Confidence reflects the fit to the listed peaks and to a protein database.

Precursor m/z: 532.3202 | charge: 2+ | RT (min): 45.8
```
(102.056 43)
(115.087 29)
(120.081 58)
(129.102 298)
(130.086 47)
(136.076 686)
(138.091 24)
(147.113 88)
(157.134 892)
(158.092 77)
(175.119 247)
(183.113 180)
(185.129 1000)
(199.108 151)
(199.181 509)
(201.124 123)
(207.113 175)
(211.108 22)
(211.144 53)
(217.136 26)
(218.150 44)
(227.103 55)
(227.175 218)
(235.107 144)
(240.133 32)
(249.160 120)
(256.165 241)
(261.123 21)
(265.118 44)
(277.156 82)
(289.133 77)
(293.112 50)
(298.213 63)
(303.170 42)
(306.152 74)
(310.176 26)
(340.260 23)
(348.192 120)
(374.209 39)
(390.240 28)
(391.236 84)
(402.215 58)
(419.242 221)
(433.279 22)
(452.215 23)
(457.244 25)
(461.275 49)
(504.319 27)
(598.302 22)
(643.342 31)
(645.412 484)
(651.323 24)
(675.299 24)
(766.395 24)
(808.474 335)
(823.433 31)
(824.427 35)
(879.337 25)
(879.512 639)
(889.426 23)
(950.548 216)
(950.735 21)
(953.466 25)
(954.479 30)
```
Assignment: LAAYLILMR
Posterior probability: 99%
Mods: none
Monoisotopic mass: 1062.6260 Da
Share of listed intensity explained: 76%
Backbone bonds with an ion: 6 of 8
Protein match: Apolipoprotein B-100 (LOC106571178, A0A1S3M854)
Position in protein: 549-557
Order not shown by the fragments: L7-M8
Explained peaks: 136.076 Imm-Y, 157.134 a2+, 158.092 y1-NH3+, 175.119 y1+, 185.129 b2+, 199.181 int. LI-CO, 207.113 int. AY-CO, 227.175 int. LI, 235.107 int. AY, 249.160 int. YL-CO, 256.165 b3+, 277.156 int. YL, 289.133 y2-NH3+, 340.260 int. LIL, 348.192 int. AYL, 390.240 int. YLI, 402.215 y3-NH3+, 419.242 y3+, 461.275 int. AYLI, 645.412 y5+, 808.474 y6+, 879.512 y7+, 950.548 y8+

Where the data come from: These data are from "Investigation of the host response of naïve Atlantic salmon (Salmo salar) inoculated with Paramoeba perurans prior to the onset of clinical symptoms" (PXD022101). The sample is from Salmo salar. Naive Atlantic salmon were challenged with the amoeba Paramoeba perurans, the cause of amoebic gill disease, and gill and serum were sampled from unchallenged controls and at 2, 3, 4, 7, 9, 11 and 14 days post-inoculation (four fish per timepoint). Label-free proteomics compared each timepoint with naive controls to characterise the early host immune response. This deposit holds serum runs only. Sample conditions: material: blood serum. The digestion used trypsin. Which instrument and fragmentation? Q Exactive and HCD.